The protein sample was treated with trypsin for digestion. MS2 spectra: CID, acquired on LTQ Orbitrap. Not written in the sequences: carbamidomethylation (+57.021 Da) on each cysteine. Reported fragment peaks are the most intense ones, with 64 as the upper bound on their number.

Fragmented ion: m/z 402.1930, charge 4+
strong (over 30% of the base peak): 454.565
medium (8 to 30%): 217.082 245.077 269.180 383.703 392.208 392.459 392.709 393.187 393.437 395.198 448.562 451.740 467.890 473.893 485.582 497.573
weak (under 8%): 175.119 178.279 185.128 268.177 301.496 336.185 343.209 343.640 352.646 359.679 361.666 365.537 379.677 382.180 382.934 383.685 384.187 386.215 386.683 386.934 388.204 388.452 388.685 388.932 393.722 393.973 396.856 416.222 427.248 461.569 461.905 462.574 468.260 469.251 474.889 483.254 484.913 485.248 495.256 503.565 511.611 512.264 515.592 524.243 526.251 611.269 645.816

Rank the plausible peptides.
DEDRTSLATFHEGK (prob. 95%)

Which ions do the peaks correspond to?
int. LA = 185.128 | a2 = 217.082 | b2 = 245.077 | y8+++ = 301.496 | b6-H2O++ = 343.640 | b6++ = 352.646 | y6++ = 359.679 | y7-NH3++ = 386.683 | y7++ = 395.198 | y11+++ = 416.222 | y8++ = 451.740 | y12+++ = 454.565 | y9++ = 495.256